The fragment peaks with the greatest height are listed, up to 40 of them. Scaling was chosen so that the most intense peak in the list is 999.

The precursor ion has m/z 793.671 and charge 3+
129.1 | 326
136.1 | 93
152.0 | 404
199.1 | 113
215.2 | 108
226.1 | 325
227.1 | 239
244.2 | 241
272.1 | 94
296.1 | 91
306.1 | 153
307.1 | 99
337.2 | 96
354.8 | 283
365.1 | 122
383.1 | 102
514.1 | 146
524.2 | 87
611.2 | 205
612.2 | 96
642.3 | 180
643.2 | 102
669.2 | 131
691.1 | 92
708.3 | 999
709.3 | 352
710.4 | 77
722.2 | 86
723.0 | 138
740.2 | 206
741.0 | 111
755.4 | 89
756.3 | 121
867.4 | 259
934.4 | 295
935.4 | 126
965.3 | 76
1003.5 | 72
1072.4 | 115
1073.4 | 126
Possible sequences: no reliable match

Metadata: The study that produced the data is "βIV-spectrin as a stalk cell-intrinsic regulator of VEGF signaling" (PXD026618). Material from Mus musculus was analysed. The study asks how the cytoskeletal protein betaIV-spectrin regulates sprouting angiogenesis and VEGF receptor 2 signaling. Proteomes and phosphoproteomes of control and betaIV-spectrin knockdown (shRNA) mouse embryonic endothelial cells were compared by label-free LC-MS/MS. The sample: material: endothelial cells; extract: phosphopeptide enrichment, TiO2. Measured on Orbitrap Fusion Lumos. Fragment tolerance: 0.5 m/z.